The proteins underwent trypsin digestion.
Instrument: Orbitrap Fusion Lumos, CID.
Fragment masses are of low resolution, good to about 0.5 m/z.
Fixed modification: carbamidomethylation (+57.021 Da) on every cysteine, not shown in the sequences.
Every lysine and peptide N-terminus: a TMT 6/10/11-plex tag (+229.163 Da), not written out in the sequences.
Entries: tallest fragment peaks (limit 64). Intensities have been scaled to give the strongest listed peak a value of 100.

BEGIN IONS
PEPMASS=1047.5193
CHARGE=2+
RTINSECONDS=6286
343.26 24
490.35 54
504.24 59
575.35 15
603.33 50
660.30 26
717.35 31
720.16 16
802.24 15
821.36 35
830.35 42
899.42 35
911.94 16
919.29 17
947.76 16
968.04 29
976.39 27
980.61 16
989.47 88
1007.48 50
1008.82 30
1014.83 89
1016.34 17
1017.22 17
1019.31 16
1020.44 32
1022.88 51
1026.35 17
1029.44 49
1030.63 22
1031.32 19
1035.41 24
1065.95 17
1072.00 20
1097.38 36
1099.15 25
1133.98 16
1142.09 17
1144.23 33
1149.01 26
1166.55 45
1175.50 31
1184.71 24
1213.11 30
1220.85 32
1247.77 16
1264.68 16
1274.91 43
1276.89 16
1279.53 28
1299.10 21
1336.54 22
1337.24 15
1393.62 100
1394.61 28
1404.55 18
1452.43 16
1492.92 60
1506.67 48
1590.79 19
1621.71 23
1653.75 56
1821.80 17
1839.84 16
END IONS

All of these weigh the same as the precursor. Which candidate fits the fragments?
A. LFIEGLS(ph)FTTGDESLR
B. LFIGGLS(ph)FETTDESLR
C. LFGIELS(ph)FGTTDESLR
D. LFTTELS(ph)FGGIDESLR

Answer: B, LFIGGLS(ph)FETTDESLR. Matched b and y ions: 5 for A, 13 for B, 8 for C and 5 for D.

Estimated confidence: near certain, 99%
Peak assignments: [(343.26, "b1+"), (490.35, "b2+"), (504.24, "y4+"), (575.35, "a3+"), (603.33, "b3+"), (660.30, "b4+"), (717.35, "b5+"), (720.16, "y6+"), (821.36, "y7+"), (830.35, "b6+"), (899.42, "b7-H3PO4+"), (1097.38, "y9+"), (1166.55, "y10-H3PO4+"), (1175.50, "b9-H3PO4+"), (1279.53, "y11-H3PO4+"), (1336.54, "y12-H3PO4+"), (1393.62, "y13-H3PO4+"), (1394.61, "y13-H3PO4+ isotope"), (1506.67, "y14-H3PO4+"), (1590.79, "b12+"), (1621.71, "b13-H3PO4+"), (1653.75, "y15-H3PO4+"), (1821.80, "b15-H3PO4+")]